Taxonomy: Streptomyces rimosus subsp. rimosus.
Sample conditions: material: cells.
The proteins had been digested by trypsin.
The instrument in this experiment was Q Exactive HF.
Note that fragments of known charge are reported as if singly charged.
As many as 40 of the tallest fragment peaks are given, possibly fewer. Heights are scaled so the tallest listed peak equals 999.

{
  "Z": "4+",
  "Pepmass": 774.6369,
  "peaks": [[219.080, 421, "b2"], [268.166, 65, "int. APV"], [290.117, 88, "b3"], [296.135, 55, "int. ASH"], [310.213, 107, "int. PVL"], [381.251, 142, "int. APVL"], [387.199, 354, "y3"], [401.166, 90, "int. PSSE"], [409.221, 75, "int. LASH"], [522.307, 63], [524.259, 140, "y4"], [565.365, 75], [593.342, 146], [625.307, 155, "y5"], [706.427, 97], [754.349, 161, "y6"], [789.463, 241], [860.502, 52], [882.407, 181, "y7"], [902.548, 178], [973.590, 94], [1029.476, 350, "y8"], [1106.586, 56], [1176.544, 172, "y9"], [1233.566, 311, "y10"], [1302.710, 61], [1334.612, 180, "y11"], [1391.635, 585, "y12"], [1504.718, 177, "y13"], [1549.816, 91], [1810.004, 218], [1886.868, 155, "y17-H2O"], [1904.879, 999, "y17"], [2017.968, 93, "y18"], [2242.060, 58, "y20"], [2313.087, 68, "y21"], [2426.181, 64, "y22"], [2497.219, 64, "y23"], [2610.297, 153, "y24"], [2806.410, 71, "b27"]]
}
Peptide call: SMAPVLALASHIPSSEIGTGFFQETHPDR
Estimated confidence: secure, 99%
Other candidates: none
Monoisotopic mass: 3094.5182 Da
Precursor error: +0.1 ppm
Backbone bonds with an ion: 21 of 28
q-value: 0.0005